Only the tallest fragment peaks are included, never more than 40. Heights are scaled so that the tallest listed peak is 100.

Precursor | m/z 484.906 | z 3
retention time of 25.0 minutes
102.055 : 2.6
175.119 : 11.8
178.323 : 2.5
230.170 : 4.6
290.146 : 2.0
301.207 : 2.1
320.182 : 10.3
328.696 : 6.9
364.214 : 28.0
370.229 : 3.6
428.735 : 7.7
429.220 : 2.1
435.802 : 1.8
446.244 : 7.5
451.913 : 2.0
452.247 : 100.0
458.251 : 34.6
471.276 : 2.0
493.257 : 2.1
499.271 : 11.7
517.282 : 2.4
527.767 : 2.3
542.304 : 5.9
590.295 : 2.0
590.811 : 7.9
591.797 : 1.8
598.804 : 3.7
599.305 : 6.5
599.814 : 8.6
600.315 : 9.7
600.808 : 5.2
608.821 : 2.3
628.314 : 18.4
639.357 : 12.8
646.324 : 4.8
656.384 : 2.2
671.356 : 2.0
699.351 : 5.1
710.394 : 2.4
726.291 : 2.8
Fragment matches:
452.25 p-H3PO4 3+
364.21 y6 2+
628.31 b4-H3PO4
639.36 y5-NH3
175.12 y1
499.27 b3-H3PO4
320.18 y5-NH3 2+
590.81 b9-H3PO4 2+
428.74 y7 2+
446.24 y3
328.70 y5 2+
542.30 y4-NH3
699.35 b5-H3PO4
230.17 tag ion
370.23 b2-H3PO4
726.29 b4
102.06 Imm-E
710.39 y6-NH3
527.77 y9-H3PO4 2+
656.38 y5
493.26 y8 2+
301.21 b1
429.22 y3-NH3
290.15 y2
ID: [+229.1629]-AS[+79.9663]EEAPLRDR
Probability correct: 99%
PTMs: a TMT 6/10/11-plex tag on the N-terminus and phosphorylation on S2
Theoretical neutral mass: 1451.6973 Da
Bonds covered: 8 of 9
Organism: Mus musculus
Measured neutral mass: 1451.696 Da
Residues whose order the peaks leave open: P6-L7

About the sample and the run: The sample analysed here came from Mus musculus. Recorded for this sample: strain: C57BL/6J; material: quadriceps muscle; extract: TiO2 phosphopeptide enrichment (acetyl-lysine flow-through); sex: female; mixed groups: young, aged, aged + Corylin, pooled reference. Proteins were cut into peptides with trypsin. Analysis was carried out on Orbitrap Fusion Lumos.